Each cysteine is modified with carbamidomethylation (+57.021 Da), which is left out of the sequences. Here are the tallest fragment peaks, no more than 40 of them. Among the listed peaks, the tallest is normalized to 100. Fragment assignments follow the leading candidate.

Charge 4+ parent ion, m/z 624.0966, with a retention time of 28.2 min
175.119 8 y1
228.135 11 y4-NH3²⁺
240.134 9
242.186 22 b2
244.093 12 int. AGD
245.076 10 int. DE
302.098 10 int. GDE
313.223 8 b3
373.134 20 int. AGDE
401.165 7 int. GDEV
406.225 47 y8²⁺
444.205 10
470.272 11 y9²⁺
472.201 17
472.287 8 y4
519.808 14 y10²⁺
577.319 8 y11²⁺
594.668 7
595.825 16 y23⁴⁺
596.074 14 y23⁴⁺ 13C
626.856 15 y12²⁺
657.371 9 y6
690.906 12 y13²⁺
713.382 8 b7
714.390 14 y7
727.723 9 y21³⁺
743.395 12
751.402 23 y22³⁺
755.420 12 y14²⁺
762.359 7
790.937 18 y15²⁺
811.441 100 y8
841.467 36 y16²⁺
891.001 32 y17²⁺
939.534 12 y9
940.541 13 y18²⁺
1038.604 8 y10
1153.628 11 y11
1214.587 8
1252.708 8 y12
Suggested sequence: LKAGDEVVTAEKVDVKPGNASPLR (very strong, 99%)
Formula: C108H185N31O36
Matched intensity: 89%
Cleavages seen: 18 of 23
Protein's organism: Caulobacter vibrioides
Residues whose order the peaks leave open: G4-E6, N19-A20, S21-L23

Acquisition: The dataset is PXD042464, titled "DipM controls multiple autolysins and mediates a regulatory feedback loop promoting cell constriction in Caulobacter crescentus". Species of origin: Caulobacter vibrioides. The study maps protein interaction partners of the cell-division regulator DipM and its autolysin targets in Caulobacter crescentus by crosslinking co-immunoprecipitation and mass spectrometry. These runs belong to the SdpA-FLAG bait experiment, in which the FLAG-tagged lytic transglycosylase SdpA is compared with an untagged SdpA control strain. Sample conditions: strain: NA1000 derivative; material: cells; extract: anti-FLAG co-immunoprecipitation after formaldehyde crosslinking. Proteins were proteolysed with trypsin. The spectra come from Q Exactive Plus, and fragmentation was by HCD.